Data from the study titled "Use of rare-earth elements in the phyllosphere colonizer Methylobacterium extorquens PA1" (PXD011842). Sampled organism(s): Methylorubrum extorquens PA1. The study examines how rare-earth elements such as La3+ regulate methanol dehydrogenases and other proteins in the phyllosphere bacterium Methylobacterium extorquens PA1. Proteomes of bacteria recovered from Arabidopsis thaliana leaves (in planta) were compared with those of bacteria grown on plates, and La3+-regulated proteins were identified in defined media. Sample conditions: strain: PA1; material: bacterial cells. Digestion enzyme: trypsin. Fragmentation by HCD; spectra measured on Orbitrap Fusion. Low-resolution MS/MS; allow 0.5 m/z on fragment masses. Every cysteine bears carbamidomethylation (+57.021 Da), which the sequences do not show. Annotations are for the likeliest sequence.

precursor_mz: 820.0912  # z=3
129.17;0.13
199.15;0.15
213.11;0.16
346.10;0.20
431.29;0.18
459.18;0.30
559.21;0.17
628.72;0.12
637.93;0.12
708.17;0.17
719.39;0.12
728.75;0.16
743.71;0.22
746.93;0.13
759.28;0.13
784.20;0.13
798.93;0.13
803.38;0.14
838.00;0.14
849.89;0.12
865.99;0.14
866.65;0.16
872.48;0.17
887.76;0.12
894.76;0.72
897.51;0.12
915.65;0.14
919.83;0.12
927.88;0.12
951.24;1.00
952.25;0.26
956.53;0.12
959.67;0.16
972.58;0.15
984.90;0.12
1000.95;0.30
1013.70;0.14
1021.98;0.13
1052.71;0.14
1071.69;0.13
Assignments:
1052.71: y10
708.17: y13^2 +NTF
743.71: y14^2 +A
865.99: y17^2 +GGM
894.76: y18^2 +G
951.24: y19^2 +I
1000.95: y20^2 +V
346.10: b3 +VDM
459.18: b4 +L
129.17: y1-H2O
431.29: a4
Call: VDMLVIGGGMANTFLHAQGKDVGK (90%)
Mods: none; Bonds covered: 8 of 23; Organism: Methylorubrum extorquens; Stretches of unproven order: V1-M3, G8-M10, N12-F14, L15-K24